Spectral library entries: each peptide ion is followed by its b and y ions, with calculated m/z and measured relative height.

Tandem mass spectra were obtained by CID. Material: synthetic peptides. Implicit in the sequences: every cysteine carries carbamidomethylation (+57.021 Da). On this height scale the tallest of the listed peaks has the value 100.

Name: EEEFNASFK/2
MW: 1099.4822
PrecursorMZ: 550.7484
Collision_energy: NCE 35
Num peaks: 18
259.092 5 b2
283.650 1 y5++
294.181 25 y2
357.184 1 y6++
381.213 71 y3
388.135 3 b3
421.706 24 y7++
452.250 70 y4
486.227 1 y8++
535.203 4 b4
566.293 100 y5
649.246 1 b5
713.362 52 y6
720.284 1 b6
807.316 1 b7
842.404 24 y7
954.384 11 b8
971.447 1 y8

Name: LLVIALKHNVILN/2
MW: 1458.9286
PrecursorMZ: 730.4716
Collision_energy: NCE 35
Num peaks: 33
227.175 16 b2
246.145 7 y2
326.244 19 b3
355.203 1 y6++
359.229 7 y3
376.276 1 b7++
419.251 1 y7++
439.328 7 b4
458.297 1 y4
475.793 1 y8++
501.827 10 b9++
510.365 21 b5
511.311 6 y9++
551.361 40 b10++
567.853 9 y10++
572.340 4 y5
607.903 92 b11++
617.388 19 y11++
623.449 19 b6
664.445 100 b12++
709.399 14 y6
751.544 2 b7
837.494 19 y7
888.603 2 b8
950.578 17 y8
1002.646 20 b9
1021.615 22 y9
1101.714 50 b10
1134.699 9 y10
1214.798 30 b11
1233.768 2 y11
1327.882 2 b12
1346.852 1 y12

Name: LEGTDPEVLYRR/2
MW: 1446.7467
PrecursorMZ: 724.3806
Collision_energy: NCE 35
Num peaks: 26
243.134 1 b2
300.155 1 b3
331.220 1 y2
401.203 1 b4
418.243 1 y6++
466.769 100 y7++
494.283 1 y3
516.230 4 b5
524.283 1 y8++
603.317 17 y10++
607.367 1 y4
613.283 1 b6
637.325 1 b11++
667.839 1 y11++
706.436 10 y5
742.325 1 b7
835.478 1 y6
841.394 1 b8
932.531 8 y7
954.478 1 b9
1047.558 1 y8
1117.541 1 b10
1148.606 1 y9
1205.627 1 y10
1273.642 1 b11
1334.670 1 y11

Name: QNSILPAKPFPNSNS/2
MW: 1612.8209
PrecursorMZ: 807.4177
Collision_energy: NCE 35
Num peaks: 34
243.109 1 b2
307.125 1 y3
330.141 1 b3
421.168 1 y4
443.225 4 b4
475.277 1 b9++
481.241 1 y9++
518.221 14 y5
529.767 2 y10++
556.309 11 b5
586.309 2 y11++
597.338 1 b11++
653.362 1 b6
654.359 3 b12++
665.289 1 y6
686.367 1 y13++
697.875 1 b13++
724.399 2 b7
743.388 1 y14++
754.896 5 b14++
762.342 11 y7
852.494 2 b8
890.437 7 y8
949.547 1 b9
961.474 2 y9
1058.526 100 y10
1096.615 12 b10
1171.611 20 y11
1193.668 1 b11
1284.695 3 y12
1307.711 1 b12
1371.727 4 y13
1394.743 1 b13
1485.770 1 y14

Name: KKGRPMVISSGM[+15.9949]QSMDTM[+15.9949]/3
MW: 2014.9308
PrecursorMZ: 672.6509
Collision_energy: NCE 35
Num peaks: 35
235.664 2 b4++
257.197 2 b2
267.101 15 y2
284.190 1 b5++
314.219 3 b3
382.128 10 y3
399.244 14 b7++
455.786 41 b8++
470.320 13 b4
499.302 23 b9++
513.168 10 y4
542.818 14 b10++
567.373 7 b5
571.329 15 b11++
600.200 21 y5
698.413 10 b6
708.876 57 b13++
728.259 5 y6
752.392 28 b14++
797.481 13 b7
817.912 33 b15++
851.867 17 y15++
875.426 81 b16++
880.378 10 y16++
910.565 3 b8
925.950 100 b17++
932.316 3 y8
944.425 7 y17++
997.598 2 b9
1019.348 4 y9
1084.630 10 b10
1106.380 7 y10
1141.651 1 b11
1219.464 2 y11
1288.686 1 b12

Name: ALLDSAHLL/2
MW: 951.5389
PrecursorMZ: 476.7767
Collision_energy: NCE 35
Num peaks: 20
185.128 35 b2
227.145 1 y4++
245.186 1 y2
298.213 13 b3
328.174 1 y6++
354.687 1 b7++
382.245 4 y3
384.716 23 y7++
411.229 7 b8++
413.239 9 b4
441.258 6 y8++
453.282 12 y4
500.271 4 b5
540.314 15 y5
571.309 2 b6
655.341 52 y6
708.367 3 b7
768.425 100 y7
821.452 5 b8
881.509 1 y8

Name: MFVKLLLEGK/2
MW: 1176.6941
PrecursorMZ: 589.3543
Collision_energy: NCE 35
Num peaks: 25
204.134 33 y2
279.116 53 b2
280.176 7 y5++
310.185 1 b5++
333.177 15 y3
336.718 1 y6++
378.185 27 b3
400.766 7 y7++
423.270 1 b7++
446.261 31 y4
450.300 46 y8++
487.791 4 b8++
506.280 8 b4
516.302 3 b9++
523.834 58 y9++
559.345 47 y5
619.364 18 b5
672.429 100 y6
732.448 28 b6
800.524 98 y7
845.532 23 b7
899.592 100 y8
974.574 61 b8
1031.596 9 b9
1046.661 19 y9